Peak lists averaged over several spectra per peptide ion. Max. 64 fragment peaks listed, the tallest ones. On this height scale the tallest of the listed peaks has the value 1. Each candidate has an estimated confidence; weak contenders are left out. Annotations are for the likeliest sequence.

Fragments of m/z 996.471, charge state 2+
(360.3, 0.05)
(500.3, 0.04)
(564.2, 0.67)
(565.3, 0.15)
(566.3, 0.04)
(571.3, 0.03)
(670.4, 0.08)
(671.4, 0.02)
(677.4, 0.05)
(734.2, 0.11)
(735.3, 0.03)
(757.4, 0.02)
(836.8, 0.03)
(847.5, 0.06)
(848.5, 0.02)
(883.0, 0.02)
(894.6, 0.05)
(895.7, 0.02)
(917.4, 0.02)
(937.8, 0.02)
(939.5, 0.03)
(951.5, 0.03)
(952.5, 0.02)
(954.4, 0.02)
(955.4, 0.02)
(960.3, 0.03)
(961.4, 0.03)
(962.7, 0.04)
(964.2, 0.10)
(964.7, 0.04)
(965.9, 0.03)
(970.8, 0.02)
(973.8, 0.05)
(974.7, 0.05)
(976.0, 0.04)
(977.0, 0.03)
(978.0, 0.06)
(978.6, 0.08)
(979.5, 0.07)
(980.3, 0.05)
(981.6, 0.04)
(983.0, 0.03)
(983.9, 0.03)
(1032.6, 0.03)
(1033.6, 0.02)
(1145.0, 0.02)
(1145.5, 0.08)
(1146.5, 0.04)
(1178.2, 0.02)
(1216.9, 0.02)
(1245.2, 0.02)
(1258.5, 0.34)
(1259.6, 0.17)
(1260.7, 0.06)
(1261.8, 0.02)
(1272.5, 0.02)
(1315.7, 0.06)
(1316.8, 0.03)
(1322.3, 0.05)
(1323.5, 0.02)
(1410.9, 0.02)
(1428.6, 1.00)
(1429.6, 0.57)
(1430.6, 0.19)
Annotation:
564.2	y4+
677.4	y5+ +L
734.2	y6+ +G
847.5	y7+ +L
571.3	b4+
670.4	b5+ +V
757.4	b6+ +S
917.4	b7+ +C(+57.02)
1032.6	b8+ +D
1145.5	b9+ +L
1258.5	b10+ +L
1315.7	b11+ +G
1428.6	b12+ +L
565.3	y4+ isotope
671.4	b5+ isotope
735.3	y6+ isotope
848.5	y7+ isotope
1033.6	b8+ isotope
1146.5	b9+ isotope
1259.6	b10+ isotope
1316.8	b11+ isotope
1429.6	b12+ isotope
Top candidate: RLWDVSC(+57.02)DLLGLPM(+15.99)DW - 99%
Chemical formula: C89H134N22O26S2
Theoretical neutral mass: 1990.9281 Da
Intensity explained: 68%

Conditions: The analysed material came from Rattus norvegicus. Peptides were fragmented with CID. The fragment scans are low resolution (about ±0.5 m/z).